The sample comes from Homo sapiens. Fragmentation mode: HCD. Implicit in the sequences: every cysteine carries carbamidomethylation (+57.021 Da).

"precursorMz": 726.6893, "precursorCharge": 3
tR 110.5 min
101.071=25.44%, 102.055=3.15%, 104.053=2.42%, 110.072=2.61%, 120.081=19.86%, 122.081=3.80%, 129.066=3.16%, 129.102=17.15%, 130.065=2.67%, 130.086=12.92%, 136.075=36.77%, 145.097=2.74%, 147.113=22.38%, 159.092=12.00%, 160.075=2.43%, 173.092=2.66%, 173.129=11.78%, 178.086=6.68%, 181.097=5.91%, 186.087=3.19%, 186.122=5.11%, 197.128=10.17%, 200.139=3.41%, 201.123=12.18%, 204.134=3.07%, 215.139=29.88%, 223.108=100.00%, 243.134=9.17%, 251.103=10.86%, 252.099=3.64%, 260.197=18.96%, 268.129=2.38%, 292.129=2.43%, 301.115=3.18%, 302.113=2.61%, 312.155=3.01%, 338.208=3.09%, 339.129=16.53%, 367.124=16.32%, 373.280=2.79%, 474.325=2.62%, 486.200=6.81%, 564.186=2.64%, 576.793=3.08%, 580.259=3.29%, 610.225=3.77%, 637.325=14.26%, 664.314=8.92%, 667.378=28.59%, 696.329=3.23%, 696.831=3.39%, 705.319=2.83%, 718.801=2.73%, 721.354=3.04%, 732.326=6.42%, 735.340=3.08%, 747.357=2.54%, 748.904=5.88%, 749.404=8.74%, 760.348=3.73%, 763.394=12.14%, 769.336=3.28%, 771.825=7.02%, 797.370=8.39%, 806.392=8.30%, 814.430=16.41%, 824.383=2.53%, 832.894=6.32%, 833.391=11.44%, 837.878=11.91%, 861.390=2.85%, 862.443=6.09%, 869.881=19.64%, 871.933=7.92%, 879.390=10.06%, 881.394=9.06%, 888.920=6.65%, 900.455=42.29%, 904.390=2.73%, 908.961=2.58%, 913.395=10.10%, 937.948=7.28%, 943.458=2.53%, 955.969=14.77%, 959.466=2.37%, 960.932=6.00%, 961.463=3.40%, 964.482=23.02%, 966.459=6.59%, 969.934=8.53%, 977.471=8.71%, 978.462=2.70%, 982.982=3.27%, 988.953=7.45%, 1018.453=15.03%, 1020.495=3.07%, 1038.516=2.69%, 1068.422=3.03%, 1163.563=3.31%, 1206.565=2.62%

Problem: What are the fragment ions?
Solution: y1 147.113, y2 260.197, y3 373.280, y4 474.325, y12^2 667.378, y13^2 748.904, y14^2 814.430, y15^2 871.933, y16^2 900.455, y17^2 964.482, b2 251.103, y1-H2O 129.102, y1-NH3 130.086, y6-NH3 749.404, y17-NH3^2 955.969, a2 223.108, int. QGD 301.115, imm. Q 101.071, imm. E 102.055, imm. M 104.053, imm. Y 136.075

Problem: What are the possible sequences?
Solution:
  SYQGDMYPTRGVGYETILK, probability 99%

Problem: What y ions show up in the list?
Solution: y1, y2, y3, y4, y12, y13, y14, y15, y16 and y17.

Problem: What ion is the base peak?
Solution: The signal at m/z 223.108 corresponds to a2, namely the first 2 residues (SY), charge 1+, minus CO.

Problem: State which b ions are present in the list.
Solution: b2.